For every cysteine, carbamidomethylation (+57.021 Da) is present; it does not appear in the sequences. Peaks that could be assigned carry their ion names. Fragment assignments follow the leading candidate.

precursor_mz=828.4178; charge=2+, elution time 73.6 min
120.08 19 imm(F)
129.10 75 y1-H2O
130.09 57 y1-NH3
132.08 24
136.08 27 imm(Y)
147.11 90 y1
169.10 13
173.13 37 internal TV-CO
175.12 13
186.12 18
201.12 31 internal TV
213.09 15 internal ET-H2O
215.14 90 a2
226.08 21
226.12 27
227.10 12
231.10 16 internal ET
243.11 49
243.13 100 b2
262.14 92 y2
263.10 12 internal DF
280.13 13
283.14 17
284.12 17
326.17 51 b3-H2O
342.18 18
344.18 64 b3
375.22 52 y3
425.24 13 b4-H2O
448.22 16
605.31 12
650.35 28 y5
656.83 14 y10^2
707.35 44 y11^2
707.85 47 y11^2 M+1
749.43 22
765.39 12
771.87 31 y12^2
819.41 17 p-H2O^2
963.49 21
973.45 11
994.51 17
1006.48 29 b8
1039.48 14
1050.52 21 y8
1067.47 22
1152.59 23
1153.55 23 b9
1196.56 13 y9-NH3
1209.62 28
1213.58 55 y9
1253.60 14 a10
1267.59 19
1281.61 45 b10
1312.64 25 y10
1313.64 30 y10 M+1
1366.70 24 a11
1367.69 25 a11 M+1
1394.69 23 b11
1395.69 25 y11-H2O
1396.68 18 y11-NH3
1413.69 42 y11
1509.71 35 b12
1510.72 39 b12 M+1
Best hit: IETVYERDFQLDK
Confidence in the match: near certain, 99%
Mods: none
Chemical formula: C74H114N18O25
Calculated monoisotopic mass: 1654.8203 Da
Error: +0.5 ppm
Explained intensity: 77%
Protein: Envoplakin-like (LOC115575925, A0A671TZM8)
Precursor neutral mass: 1654.821 Da
Residues the ladder does not order: E6-D8

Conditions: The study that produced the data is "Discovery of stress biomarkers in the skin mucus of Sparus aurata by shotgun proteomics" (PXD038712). The sample was sourced from Sparus aurata. Sample details: material: skin mucus; treatment: hypoxia. The digestion used trypsin. Instrument used: Q Exactive.